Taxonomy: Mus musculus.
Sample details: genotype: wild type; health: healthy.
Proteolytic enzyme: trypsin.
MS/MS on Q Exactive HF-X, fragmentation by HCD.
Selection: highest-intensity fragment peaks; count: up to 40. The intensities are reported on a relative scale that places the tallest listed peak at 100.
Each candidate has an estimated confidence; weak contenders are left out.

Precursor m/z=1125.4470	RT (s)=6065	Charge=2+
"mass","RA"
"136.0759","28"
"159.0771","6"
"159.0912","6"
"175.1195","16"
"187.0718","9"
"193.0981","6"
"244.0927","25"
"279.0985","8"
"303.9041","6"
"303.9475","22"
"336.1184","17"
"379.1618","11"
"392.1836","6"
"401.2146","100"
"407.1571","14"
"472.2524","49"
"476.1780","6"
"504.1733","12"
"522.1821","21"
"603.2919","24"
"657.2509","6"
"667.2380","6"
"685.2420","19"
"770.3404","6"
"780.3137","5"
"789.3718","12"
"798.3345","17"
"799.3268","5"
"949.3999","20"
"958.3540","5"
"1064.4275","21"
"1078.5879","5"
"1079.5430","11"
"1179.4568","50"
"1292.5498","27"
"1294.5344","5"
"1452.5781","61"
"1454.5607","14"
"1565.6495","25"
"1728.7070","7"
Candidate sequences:
- DAGYDYLC(cam)IDDC(cam)WMAPER	near certain
Mass error: -3.1 ppm
Share of listed intensity explained: 89%
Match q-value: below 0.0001
Protein match: Alpha-galactosidase A (Gla, P51569)
Location: 83-100
Neutral mass: 2248.879 Da
Fragment assignments: imm(Y) 136.08; a2 159.08; imm(W) 159.09; y1 175.12; b2 187.07; b3 244.09; internal YD 279.10; internal GYD 336.12; a4 379.16; internal DYL 392.18; y3 401.21; b4 407.16; y4 472.25; b5-H2O 504.17; b5 522.18; y5 603.29; a6 657.25; b6-H2O 667.24; b6 685.24; a7 770.34; b7-H2O 780.31; y6 789.37; b7 798.33; y7 949.40; b8 958.35; y8 1064.43; y9 1179.46; y10 1292.55; y11 1452.58; y12 1565.65; y13 1728.71